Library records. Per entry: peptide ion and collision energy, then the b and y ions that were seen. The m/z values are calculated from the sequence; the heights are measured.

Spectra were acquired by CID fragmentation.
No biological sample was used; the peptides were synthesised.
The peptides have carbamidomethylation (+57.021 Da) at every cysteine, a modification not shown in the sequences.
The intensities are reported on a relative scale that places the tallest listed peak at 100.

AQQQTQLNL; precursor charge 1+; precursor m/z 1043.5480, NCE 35
328.1616 , 2 b3;
456.2201 , 6 b4;
487.2875 , 4 y4;
557.2678 , 13 b5;
588.3351 , 10 y5;
685.3264 , 30 b6;
716.3937 , 8 y6;
798.4105 , 100 b7;
844.4523 , 25 y7;
912.4534 , 76 b8

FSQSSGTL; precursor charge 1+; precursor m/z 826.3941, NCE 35
363.1663 , 11 b3;
377.2031 , 1 y4;
450.1983 , 27 b4;
464.2351 , 23 y5;
537.2303 , 27 b5;
592.2937 , 34 y6;
594.2518 , 27 b6;
679.3257 , 7 y7;
695.2995 , 100 b7

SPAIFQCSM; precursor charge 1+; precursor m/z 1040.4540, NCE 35
369.2133 , 18 b4;
397.1210 , 38 y3;
516.2817 , 34 b5;
525.1796 , 38 y4;
644.3402 , 81 b6;
672.2480 , 100 y5;
785.3320 , 37 y6;
804.3709 , 93 b7;
856.3692 , 22 y7;
891.4029 , 63 b8;
953.4219 , 9 y8

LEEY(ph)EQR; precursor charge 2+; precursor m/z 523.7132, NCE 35
175.1190 , 5 y1;
243.1339 , 37 b2;
303.1775 , 18 y2;
372.1765 , 10 b3;
402.6498 , 7 y5(2+);
432.2201 , 6 y3;
467.1711 , 10 y6(2+);
615.2062 , 4 b4;
675.2498 , 24 y4;
744.2488 , 6 b5;
804.2924 , 100 y5;
872.3074 , 6 b6;
933.3350 , 5 y6

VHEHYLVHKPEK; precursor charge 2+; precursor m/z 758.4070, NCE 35
237.1346 , 13 b2;
276.1554 , 4 y2;
366.1772 , 19 b3;
373.2082 , 66 y3;
501.3031 , 28 y4;
503.2361 , 8 b4;
572.3065 , 16 b9(2+);
620.8329 , 9 b10(2+);
638.3621 , 35 y5;
640.3433 , 15 y10(2+);
666.2994 , 14 b5;
685.3542 , 31 b11(2+);
708.8727 , 33 y11(2+);
737.4304 , 22 y6;
779.3835 , 32 b6;
850.5145 , 15 y7;
878.4519 , 50 b7;
1013.5778 , 23 y8;
1015.5108 , 38 b8;
1143.6058 , 100 b9;
1150.6367 , 51 y9;
1279.6793 , 25 y10;
1369.7012 , 2 b11

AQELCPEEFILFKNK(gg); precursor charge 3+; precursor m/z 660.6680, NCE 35
200.1030 , 5 b2;
261.1557 , 5 y1;
325.6847 , 2 y4(2+);
329.1456 , 7 b3;
375.1987 , 7 y2;
382.2267 , 7 y5(2+);
442.2296 , 5 b4;
503.2936 , 13 y3;
512.3029 , 3 y7(2+);
576.8242 , 2 y8(2+);
602.2603 , 11 b5;
641.3455 , 8 y9(2+);
650.3621 , 27 y4;
689.8719 , 11 y10(2+);
699.3130 , 2 b6;
763.4461 , 20 y5;
769.8872 , 18 y11(2+);
803.4027 , 3 b13(2+);
826.4293 , 38 y12(2+);
828.3557 , 3 b7;
860.4242 , 9 b14(2+);
876.5302 , 22 y6;
890.9506 , 100 y13(2+);
957.3982 , 4 b8;
1104.4667 , 10 b9;
1217.5507 , 3 b10

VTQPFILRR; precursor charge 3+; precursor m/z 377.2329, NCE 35
201.1234 , 12 b2;
401.2583 , 26 y6(2+);
465.2876 , 100 y7(2+);
515.8115 , 50 y8(2+)